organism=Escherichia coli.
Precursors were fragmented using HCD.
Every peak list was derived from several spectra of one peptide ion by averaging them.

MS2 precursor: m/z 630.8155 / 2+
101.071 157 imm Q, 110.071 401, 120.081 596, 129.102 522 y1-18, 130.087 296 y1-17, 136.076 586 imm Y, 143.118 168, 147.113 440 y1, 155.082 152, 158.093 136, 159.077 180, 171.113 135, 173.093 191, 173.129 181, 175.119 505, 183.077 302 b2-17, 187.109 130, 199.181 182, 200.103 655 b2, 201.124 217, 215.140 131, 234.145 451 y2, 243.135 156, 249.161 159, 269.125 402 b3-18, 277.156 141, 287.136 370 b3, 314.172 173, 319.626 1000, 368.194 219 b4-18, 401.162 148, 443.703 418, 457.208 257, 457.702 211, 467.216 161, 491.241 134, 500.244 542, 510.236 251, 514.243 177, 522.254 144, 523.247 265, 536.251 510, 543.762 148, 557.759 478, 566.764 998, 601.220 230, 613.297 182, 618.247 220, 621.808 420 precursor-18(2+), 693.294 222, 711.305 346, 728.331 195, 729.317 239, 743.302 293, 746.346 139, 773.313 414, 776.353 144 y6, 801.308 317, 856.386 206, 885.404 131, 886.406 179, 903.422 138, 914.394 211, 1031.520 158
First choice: AQSVVDYLISK plus a potassium ion in place of a proton (+37.956 Da), site not determined [99%]
Source protein: Outer membrane protein A (ompA, P0A910)
Residues: 278-288
Taxon: Escherichia coli